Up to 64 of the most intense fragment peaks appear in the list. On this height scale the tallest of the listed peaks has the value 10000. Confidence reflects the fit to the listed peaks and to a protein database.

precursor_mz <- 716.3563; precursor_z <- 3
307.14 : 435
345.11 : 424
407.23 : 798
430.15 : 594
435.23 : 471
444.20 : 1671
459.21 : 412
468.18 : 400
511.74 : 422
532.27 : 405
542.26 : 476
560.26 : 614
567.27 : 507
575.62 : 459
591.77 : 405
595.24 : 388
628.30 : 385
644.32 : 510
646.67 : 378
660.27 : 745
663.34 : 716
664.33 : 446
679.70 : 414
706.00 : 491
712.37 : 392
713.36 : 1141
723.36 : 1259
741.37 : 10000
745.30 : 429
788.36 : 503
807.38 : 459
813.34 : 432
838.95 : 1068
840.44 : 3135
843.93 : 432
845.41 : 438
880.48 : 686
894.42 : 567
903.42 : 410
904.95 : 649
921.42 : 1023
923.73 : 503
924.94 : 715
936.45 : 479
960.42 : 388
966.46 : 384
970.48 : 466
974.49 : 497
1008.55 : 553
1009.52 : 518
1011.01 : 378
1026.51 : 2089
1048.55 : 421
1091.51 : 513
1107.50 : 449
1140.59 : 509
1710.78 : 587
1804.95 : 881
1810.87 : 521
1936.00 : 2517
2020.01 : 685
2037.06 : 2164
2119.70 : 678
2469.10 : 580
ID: TVVFDTGSSNLWVPSIHC(cam)K
Estimated confidence: 99%
Also possible: -
Chemical formula: C96H147N25O29S; Theoretical neutral mass: 2146.0517 Da; Mass error: -2.2 ppm; Bonds covered: 9 of 18; Organism: Mus musculus; Stretches of unproven order: T1-T6, G7-S8, N10-L11, S15-I16, C18-K19
Assignments:
307.14 : 435 "y2+"
345.11 : 424 "?"
407.23 : 798 "?"
430.15 : 594 "?"
435.23 : 471 "?"
444.20 : 1671 "y3+"
459.21 : 412 "?"
468.18 : 400 "?"
511.74 : 422 "?"
532.27 : 405 "?"
542.26 : 476 "?"
560.26 : 614 "?"
567.27 : 507 "?"
575.62 : 459 "?"
591.77 : 405 "?"
595.24 : 388 "?"
628.30 : 385 "?"
644.32 : 510 "y5+"
646.67 : 378 "?"
660.27 : 745 "?"
663.34 : 716 "b6+"
664.33 : 446 "?"
679.70 : 414 "?"
706.00 : 491 "?"
712.37 : 392 "?"
713.36 : 1141 "?"
723.36 : 1259 "y6-H2O+"
741.37 : 10000 "y6+"
745.30 : 429 "?"
788.36 : 503 "?"
807.38 : 459 "b8+"
813.34 : 432 "?"
838.95 : 1068 "?"
840.44 : 3135 "y7+"
843.93 : 432 "?"
845.41 : 438 "?"
880.48 : 686 "?"
894.42 : 567 "b9+"
903.42 : 410 "?"
904.95 : 649 "?"
921.42 : 1023 "?"
923.73 : 503 "?"
924.94 : 715 "?"
936.45 : 479 "?"
960.42 : 388 "?"
966.46 : 384 "?"
970.48 : 466 "?"
974.49 : 497 "?"
1008.55 : 553 "?"
1009.52 : 518 "?"
1011.01 : 378 "?"
1026.51 : 2089 "y8+"
1048.55 : 421 "?"
1091.51 : 513 "?"
1107.50 : 449 "?"
1140.59 : 509 "?"
1710.78 : 587 "?"
1804.95 : 881 "?"
1810.87 : 521 "?"
1936.00 : 2517 "?"
2020.01 : 685 "?"
2037.06 : 2164 "?"
2119.70 : 678 "?"
2469.10 : 580 "?"

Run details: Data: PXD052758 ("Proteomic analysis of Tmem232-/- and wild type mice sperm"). Biological source: Mus musculus. Sample details: material: sperm from caudal epididymis; time: 8 weeks old; multiplexed genotypes: Tmem232 knockout and wild type. The protease here was trypsin. Acquired on timsTOF Pro. Charge deconvolution was applied to those fragments whose charge was readable.